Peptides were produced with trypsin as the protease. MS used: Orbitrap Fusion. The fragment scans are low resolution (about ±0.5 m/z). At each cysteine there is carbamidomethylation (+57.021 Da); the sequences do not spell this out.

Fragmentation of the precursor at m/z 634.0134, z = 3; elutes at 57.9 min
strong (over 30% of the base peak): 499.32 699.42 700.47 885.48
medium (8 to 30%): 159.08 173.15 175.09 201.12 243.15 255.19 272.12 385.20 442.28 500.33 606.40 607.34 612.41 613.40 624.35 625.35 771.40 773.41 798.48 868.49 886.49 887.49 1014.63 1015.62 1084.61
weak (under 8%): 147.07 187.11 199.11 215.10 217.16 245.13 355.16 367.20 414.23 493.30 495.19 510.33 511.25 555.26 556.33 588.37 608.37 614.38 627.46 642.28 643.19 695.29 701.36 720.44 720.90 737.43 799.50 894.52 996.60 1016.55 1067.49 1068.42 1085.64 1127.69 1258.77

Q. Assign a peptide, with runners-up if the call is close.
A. SSGPLSIMLESVSINLPR - firm, 99%

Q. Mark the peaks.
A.
a2: 147.07
y1 or b2: 175.09
y2-NH3: 255.19
y2: 272.12
y3-H2O: 367.20
y3: 385.20
a5: 414.23
b5: 442.28
y4: 499.32
y4 isotope: 500.33
y5: 612.41
y5 isotope: 613.40
b7-H2O: 624.35
b7-NH3: 625.35
b7: 642.28
y6: 699.42
y6 isotope: 700.47
y13-H2O++: 720.90
b8: 773.41
y7: 798.48
y7 isotope: 799.50
y8-NH3 or b9-H2O: 868.49
y8: 885.48
y9-H2O: 996.60
y9: 1014.63
b11-H2O: 1084.61
b11-H2O isotope: 1085.64
y10: 1127.69
y11: 1258.77

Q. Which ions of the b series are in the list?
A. b5, b7 and b8.

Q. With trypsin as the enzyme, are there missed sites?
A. There are none.

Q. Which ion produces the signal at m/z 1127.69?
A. At m/z 1127.69: y10, corresponding to the last 10 residues (LESVSINLPR), charge 1+.